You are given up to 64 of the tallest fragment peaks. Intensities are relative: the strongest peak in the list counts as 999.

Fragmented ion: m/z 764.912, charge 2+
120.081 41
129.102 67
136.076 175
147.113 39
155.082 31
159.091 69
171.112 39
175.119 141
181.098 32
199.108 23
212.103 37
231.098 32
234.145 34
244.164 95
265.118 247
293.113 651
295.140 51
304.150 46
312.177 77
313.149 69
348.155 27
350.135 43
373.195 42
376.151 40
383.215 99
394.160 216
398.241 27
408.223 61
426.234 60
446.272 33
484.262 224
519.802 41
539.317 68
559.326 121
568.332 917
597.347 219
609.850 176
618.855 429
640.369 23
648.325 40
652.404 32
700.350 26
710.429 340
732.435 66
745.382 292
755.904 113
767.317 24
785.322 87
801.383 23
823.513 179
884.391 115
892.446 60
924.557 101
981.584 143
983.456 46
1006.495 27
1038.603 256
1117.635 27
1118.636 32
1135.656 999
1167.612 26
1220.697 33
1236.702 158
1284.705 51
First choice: YETPGGTILLTAHR (prob. 99%)
Modifications: none | Formula: C68H109N19O21 | Monoisotopic mass: 1527.8045 Da | Share of listed intensity explained: 80% | Bonds covered: 12 of 13 | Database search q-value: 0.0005 | Neutral mass: 1527.809 Da | Specificity: one end was not made by the enzyme
Peaks accounted for: imm Y at 136.076, internal PG at 155.082, internal TP-CO at 171.112, y1 at 175.119, internal TP-H2O at 181.098, internal TP at 199.108, internal PGG at 212.103, internal ET at 231.098, a2 at 265.118, b2 at 293.113, y2 at 312.177, internal TPGG at 313.149, b3-H2O at 376.151, y3 at 383.215, b3 at 394.160, internal PGGTI at 426.234, y4 at 484.262, y10^2 at 519.802, internal PGGTIL at 539.317, y11-H2O^2 at 559.326, y11^2 at 568.332, y5 at 597.347, y12-H2O^2 at 609.850, y12^2 at 618.855, y6 at 710.429, prec-H2O^2 at 755.904, b8-H2O at 801.383, y7 at 823.513, y8 at 924.557, y9 at 981.584, y10 at 1038.603, y11-NH3 at 1118.636, y11 at 1135.656, y12 at 1236.702

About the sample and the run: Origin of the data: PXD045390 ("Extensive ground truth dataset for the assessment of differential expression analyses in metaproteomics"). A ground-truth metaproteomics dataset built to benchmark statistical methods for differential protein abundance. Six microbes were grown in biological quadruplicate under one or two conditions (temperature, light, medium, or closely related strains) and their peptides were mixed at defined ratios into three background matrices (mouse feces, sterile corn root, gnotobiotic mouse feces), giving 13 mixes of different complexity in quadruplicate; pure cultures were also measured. FASP (pure cultures, matrix 1) or S-Trap (matrices 2, 3) lysis and tryptic digestion, C18 desalting; peptides mixed at defined ratios; 1 µg on 75 cm C18 nanoLC, 140 min gradient, Orbitrap Exploris 480 DDA top15. Digestion of the proteins employed trypsin. Recorded with HCD fragmentation (instrument: Orbitrap Exploris 480).